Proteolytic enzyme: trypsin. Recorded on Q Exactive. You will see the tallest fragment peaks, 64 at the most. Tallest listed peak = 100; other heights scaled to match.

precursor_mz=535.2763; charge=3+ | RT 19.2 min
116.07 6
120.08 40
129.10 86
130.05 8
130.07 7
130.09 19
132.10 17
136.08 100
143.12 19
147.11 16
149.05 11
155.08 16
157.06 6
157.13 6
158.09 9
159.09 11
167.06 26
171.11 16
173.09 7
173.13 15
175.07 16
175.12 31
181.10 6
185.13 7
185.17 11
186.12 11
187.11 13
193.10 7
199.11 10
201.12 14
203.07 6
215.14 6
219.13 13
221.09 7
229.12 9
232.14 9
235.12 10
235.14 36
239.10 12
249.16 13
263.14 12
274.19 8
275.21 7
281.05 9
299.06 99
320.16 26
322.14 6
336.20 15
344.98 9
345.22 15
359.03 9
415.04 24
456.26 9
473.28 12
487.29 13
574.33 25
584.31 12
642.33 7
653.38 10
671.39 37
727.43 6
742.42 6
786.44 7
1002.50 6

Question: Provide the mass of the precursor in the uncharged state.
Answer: By the relation M = (m/z − 1.00728) × 3, M is 1602.807 Da.

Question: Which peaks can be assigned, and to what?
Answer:
158.09  y1-NH3
175.07  a2
175.12  y1
203.07  b2
232.14  y2
336.20  y6²⁺
345.22  y3
456.26  y4-NH3
473.28  y4
574.33  y5
584.31  b6-H2O
653.38  y6-H2O
671.39  y6
742.42  y7
1002.50  y9

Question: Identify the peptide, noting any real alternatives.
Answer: {"DSTGKIMEAPTQLGR": 0.99}

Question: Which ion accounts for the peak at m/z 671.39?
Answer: The peak at m/z 671.39 belongs to y6, i.e. the last 6 residues (PTQLGR), charge 1+.